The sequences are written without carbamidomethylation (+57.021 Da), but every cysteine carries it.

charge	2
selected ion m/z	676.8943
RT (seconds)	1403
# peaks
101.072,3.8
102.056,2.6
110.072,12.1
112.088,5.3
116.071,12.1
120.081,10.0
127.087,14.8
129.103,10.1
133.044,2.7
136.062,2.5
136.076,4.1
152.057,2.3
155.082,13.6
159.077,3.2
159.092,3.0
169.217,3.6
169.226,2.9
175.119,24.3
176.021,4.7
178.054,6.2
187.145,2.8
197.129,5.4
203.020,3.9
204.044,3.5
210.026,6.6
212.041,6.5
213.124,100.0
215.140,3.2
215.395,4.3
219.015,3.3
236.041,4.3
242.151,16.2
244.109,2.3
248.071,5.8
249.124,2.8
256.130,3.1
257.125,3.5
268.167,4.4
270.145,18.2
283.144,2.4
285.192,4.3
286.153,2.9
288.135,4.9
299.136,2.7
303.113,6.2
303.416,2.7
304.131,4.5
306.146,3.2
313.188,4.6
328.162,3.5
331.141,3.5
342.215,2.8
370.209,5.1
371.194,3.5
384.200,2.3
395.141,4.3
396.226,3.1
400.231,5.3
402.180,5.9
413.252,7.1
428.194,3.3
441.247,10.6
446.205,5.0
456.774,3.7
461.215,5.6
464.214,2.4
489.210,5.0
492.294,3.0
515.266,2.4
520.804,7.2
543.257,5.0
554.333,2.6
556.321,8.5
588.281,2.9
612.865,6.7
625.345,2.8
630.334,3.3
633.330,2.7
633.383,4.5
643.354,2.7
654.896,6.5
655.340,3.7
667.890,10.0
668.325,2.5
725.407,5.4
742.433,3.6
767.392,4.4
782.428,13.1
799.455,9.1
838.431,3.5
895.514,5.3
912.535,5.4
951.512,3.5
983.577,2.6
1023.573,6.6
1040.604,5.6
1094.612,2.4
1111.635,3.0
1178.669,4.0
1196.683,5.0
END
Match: GALAGALGPVTGGRR
Conf.: confident, 99%
Calculated monoisotopic mass: 1351.7684 Da | Share of listed intensity explained: 32% | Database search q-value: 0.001 | Protein match: Uncharacterized oxidoreductase YrpG (yrpG, A0A0S4KXN7) | Order not fixed by the main ion series: G1-A2, P9-R14
Assignments: y1+ (175.119), y7+ (742.433), y8+ (799.455), y8++ (400.231), y9+ (912.535), y9++ (456.774), y10+ (983.577), y10++ (492.294), y11+ (1040.604), y11++ (520.804), y12+ (1111.635), y12++ (556.321), y13++ (612.865), b3+ (242.151), b4+ (313.188), b5+ (370.209), b6+ (441.247), b7+ (554.333), b14+ (1178.669), y7-NH3+ (725.407), y8-NH3+ (782.428), y9-NH3+ (895.514), y11-NH3+ (1023.573), y12-NH3+ (1094.612), a2+ (101.072), a4+ (285.192), a5+ (342.215), a6+ (413.252), precursor-H2O++ (667.890), LGP internal (268.167), R-NH3 immonium (112.088)

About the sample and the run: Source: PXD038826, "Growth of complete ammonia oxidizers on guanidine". The sample derives from Candidatus Nitrospira inopinata. Digestion enzyme: trypsin. Fragmentation was carried out by HCD, with Q Exactive HF as the instrument.